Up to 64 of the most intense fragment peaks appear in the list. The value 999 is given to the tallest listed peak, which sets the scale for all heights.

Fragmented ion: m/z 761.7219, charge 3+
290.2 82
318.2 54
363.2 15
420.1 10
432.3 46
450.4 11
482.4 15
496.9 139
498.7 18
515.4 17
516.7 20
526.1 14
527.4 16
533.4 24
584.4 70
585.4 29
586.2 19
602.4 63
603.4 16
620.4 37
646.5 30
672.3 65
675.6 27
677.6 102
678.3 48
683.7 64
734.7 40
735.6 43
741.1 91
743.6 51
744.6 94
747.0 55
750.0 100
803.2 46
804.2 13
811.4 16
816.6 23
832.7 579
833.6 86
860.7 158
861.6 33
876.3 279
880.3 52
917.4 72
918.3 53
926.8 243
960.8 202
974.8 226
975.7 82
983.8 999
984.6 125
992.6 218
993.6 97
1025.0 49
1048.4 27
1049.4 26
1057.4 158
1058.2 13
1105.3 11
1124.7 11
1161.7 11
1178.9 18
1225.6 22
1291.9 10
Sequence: (cam)-LFNTSPVFSQIPGPNHVESR (moderate, 80%)
Annotation: 741.1 y6+, 992.6 y9+, 496.9 y9++, 734.7 y13++, 832.7 y15++, 876.3 y16++, 926.8 y17++, 983.8 y18++, 1057.4 y19++, 318.2 b2+, 432.3 b3+, 533.4 b4+, 620.4 b5+, 816.6 b7+, 646.5 b11++, 602.4 b5-H2O+, 290.2 a2+, 603.4 b5-H2O+ isotope, 993.6 y9+ isotope

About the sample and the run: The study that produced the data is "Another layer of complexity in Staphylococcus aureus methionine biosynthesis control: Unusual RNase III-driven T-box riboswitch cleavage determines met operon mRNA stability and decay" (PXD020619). The sample originates from Staphylococcus aureus subsp. aureus str. Newman. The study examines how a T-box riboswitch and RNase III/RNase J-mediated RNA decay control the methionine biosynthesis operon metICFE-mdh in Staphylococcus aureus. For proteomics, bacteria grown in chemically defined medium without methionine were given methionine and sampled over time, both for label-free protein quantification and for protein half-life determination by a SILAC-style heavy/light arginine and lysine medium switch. Experimental condition: strain: Newman; material: cells; medium: chemically defined medium without methionine; treatment: methionine addition after methionine deprivation; dose: 10 mM methionine. The protein sample was treated with trypsin for digestion. The fragment scans are low resolution (about ±0.5 m/z).